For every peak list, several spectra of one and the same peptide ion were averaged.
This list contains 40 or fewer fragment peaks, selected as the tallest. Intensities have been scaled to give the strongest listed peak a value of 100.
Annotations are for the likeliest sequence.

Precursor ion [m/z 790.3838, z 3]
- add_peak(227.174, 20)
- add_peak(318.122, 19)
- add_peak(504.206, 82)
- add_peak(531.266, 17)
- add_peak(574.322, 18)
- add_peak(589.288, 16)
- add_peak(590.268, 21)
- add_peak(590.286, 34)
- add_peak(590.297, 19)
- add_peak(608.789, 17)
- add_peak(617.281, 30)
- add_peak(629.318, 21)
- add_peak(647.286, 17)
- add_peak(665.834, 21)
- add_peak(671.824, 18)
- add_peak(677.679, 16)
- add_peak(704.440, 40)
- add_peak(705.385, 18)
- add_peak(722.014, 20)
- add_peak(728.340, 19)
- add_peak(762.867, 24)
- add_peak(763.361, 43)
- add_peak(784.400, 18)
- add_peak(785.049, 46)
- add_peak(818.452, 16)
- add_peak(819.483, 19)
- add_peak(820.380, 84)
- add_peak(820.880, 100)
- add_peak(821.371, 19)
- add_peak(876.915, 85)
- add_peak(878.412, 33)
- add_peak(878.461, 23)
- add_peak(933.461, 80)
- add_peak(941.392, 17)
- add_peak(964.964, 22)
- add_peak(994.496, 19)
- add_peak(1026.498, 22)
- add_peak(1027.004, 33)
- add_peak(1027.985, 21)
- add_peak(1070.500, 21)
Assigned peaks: 318.12 b3; 504.21 b4; 589.29 a5; 617.28 b5; 762.87 y14++; 763.36 y14++ M+1; 820.38 y15++; 820.88 y15++ M+1; 821.37 y15++ M+2; 876.92 y16++; 933.46 y17++; 994.50 y9; 1026.50 y18++; 1027.00 y18++ M+1
Leading candidate: TSEWILDSTDNLHAEQLSGPR
P(correct): 90%
Modified residues: none; Formula: C101H157N29O37; Calculated monoisotopic mass: 2368.1295 Da

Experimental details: The biological material was derived from Zea mays. Note that fragmentation was by CID.